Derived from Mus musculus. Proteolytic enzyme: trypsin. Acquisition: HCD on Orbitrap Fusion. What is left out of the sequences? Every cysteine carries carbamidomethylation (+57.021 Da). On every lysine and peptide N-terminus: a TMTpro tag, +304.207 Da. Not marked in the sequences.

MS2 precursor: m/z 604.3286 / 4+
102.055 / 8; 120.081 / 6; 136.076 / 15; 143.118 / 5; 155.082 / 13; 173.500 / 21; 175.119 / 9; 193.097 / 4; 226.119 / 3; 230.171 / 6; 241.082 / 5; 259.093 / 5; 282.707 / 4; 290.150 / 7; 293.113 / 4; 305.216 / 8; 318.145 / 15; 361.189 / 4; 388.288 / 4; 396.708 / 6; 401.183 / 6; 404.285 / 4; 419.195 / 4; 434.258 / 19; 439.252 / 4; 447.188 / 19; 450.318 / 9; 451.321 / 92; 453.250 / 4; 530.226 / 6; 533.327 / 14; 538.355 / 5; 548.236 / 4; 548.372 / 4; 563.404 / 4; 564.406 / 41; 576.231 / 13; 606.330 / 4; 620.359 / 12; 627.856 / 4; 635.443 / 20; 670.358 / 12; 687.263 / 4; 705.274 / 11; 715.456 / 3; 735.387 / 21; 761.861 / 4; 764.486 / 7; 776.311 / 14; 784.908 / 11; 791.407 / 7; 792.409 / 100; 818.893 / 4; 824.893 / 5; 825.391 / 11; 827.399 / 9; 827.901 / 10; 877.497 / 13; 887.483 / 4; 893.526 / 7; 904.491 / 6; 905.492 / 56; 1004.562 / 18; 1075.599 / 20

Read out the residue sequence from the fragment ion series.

Precursor (4+) at m/z 604.3286: neutral mass 2413.285 Da.

y ladder, starting at 19.018 for water plus a proton, read from the C-terminus:
y1 451.321: +432.303 = K(+304.21)
y2 564.406: +113.085 = L/I
y3 635.443: +71.037 = A
y4 764.486: +129.043 = E
y5 893.526: +129.040 = E
Delta (MH+ - last y): 1520.77 = an unassigned stretch

b series from the N-terminal end, starting value H+ (1.007):
b1 434.258: +433.251 = E with the terminal +304.21
b2 533.327: +99.069 = V
b3 620.359: +87.032 = S
b4 735.387: +115.028 = D
b5 792.409: +57.022 = G
b6 905.492: +113.083 = L/I
b7 1004.562: +99.070 = V
b8 1075.599: +71.037 = A

From b 1075.599, y 893.526 and the neutral mass: 446.17 = an unassigned stretch

That gives EVSDGLVA<446.17>EEALK; these steps do not settle the rest. I and L are not distinguished.

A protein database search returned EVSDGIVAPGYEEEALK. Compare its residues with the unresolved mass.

Gap 446.17 -> PGYE (446.180)
Calculated mass 2413.287 Da; observed 2413.285 Da.

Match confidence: very high, 99%
Peaks accounted for: 792.409 (b5), 451.321 (y1), 905.492 (b6), 564.406 (y2), 735.387 (b4), 1075.599 (b8), 635.443 (y3), 434.258 (b1), 447.188 (internal PGYE), 1004.562 (b7), 136.076 (Y immonium), 318.145 (internal PGY), 533.327 (b2), 576.231 (internal PGYEE), 877.497 (a6), 155.082 (internal PG), 670.358 (y9 2+), 620.359 (b3), 705.274 (internal PGYEEE), 102.055 (E immonium), 305.216 (cleaved tag), 764.486 (y4), 893.526 (y5), 259.093 (internal EE), 241.082 (internal EE-H2O), 282.707 (y2 2+), 293.113 (internal YE), 887.483 (b6-H2O), 226.119 (internal APG)